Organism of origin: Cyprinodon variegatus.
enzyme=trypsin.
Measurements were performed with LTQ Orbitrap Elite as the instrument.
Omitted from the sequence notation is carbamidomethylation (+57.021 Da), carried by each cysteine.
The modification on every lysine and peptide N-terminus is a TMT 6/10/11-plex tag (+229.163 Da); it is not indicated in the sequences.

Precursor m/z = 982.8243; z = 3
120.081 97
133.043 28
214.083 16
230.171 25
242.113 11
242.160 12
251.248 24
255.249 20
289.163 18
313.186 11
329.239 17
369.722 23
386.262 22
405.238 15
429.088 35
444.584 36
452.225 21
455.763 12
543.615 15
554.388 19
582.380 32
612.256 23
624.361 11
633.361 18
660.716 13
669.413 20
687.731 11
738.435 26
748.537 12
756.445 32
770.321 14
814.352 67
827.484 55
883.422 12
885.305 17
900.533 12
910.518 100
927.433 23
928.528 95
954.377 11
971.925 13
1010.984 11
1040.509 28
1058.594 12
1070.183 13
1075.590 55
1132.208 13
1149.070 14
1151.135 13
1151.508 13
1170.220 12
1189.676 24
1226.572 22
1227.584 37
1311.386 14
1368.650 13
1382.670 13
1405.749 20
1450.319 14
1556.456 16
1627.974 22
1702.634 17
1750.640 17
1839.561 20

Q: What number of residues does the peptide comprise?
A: It contains 26 residues.

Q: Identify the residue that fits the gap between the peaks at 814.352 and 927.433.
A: It works out to 113.081, which fits leucine or isoleucine (L/I) (residue mass 113.084).

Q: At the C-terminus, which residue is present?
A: Arginine [R].

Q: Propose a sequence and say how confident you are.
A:
  VGPVSSATFLESCGVADLITTCYGGR (confident, 99%)

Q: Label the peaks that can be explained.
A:
| m/z | ion |
|---|---|
| 289.16 | y_3 |
| 452.23 | y_4 |
| 612.26 | y_5 |
| 814.35 | y_7 |
| 927.43 | y_8 |
| 1040.51 | y_9 |
| 1226.57 | y_11 |
| 1382.67 | y_13 |
| 329.24 | b_1 |
| 386.26 | b_2 |
| 582.38 | b_4 |
| 669.41 | b_5 |
| 756.45 | b_6 |
| 827.48 | b_7 |
| 928.53 | b_8 |
| 1075.59 | b_9 |
| 738.44 | b_6-H2O |
| 910.52 | b_8-H2O |
| 554.39 | a_4 |
| 900.53 | a_8 |
| 120.08 | imm(F) |
| 133.04 | imm(C(cam)) |
| 230.17 | tag ion |

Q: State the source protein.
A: Glycerol-3-phosphate dehydrogenase [NAD(+)] (A0A3Q2EBD1), residues 246 to 271.

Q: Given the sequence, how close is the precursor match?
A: Referenced to the computed m/z of 982.8228, the error is +1.5 ppm.

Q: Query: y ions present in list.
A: y3, y4, y5, y7, y8, y9, y11 and y13.

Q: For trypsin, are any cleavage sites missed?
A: No, none.